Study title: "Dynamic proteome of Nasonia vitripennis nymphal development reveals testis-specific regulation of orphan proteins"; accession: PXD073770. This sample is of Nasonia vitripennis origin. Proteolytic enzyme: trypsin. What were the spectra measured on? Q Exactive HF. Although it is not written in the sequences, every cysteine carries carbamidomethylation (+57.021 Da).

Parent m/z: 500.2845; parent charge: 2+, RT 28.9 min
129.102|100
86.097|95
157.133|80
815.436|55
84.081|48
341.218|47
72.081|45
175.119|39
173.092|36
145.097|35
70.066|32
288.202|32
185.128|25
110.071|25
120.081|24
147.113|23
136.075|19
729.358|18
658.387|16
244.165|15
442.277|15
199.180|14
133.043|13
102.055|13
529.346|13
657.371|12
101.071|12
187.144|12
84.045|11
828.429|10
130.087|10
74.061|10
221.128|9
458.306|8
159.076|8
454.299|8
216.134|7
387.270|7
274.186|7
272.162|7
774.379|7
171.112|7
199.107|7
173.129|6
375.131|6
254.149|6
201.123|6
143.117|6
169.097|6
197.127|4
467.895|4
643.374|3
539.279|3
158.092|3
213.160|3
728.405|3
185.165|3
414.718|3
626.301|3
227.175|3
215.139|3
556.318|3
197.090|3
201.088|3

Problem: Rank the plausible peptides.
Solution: AISATNPGIR - very strong, 99%

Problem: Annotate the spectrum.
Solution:
- y1 +R, 175.12
- y2 +I, 288.20
- y4 +PG, 442.28
- y5 +N, 556.32
- y6 +T, 657.37
- y7 +A, 728.41
- y8 +S, 815.44
- b2 +AI, 185.13
- b3 +S, 272.16
- y1-NH3, 158.09
- b3-H2O, 254.15
- a2, 157.13
- a3, 244.17
- imm. P, 70.07
- imm. T, 74.06
- imm. L/I, 86.10
Probable co-eluting peptide: TAVCDIPPK (2+, m/z 500.76): y1 147.11, b2 173.09, y3 341.22, y4 454.30, y6 729.36, y7 828.43